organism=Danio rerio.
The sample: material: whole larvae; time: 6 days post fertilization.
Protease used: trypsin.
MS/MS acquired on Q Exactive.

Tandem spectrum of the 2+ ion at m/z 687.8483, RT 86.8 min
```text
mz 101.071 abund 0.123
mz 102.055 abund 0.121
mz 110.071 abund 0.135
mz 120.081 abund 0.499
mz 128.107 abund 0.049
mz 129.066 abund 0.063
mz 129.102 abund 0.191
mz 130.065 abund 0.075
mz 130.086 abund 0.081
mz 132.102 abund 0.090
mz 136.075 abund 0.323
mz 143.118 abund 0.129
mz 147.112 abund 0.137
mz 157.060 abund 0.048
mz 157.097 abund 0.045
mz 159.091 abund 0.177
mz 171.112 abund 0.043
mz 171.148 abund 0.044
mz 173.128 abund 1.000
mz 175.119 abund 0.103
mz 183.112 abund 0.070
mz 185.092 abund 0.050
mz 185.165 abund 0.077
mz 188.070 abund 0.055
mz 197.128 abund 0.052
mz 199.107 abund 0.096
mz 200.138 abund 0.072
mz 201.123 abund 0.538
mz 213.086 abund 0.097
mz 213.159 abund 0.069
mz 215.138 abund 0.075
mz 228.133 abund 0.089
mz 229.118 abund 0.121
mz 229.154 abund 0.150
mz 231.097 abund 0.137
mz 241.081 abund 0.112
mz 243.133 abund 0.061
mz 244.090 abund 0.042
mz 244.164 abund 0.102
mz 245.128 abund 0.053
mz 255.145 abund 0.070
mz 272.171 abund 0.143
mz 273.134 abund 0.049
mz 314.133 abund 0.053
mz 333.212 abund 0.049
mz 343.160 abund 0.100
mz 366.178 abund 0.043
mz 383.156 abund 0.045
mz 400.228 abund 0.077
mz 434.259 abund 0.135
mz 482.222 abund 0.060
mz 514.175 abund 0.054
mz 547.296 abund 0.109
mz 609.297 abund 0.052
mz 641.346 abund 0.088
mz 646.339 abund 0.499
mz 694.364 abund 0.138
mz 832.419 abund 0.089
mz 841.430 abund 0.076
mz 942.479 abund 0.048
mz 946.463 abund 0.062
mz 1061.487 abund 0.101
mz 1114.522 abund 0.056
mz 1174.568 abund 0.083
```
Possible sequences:
#1 SILDNWPDTSVK - 99%
Modifications: none; Precursor mass error: -0.5 ppm; Explained intensity: 48%; Cleavages seen: 8 of 11; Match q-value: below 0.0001; Protein's organism: Danio rerio; Order taken from the database: S1-I2, P7-D8, S10-V11
Ions assigned: 147.112 (y1); 333.212 (y3); 434.259 (y4); 646.339 (y6); 832.419 (y7); 946.463 (y8); 1061.487 (y9); 1174.568 (y10); 201.123 (b2); 129.102 (y1-H2O); 130.086 (y1-NH3); 229.154 (y2-NH3); 183.112 (b2-H2O); 173.128 (a2); 185.092 (int PD-CO); 213.086 (int PD); 229.118 (int LD); 314.133 (int PDT); 343.160 (int LDN); 159.091 (imm. W)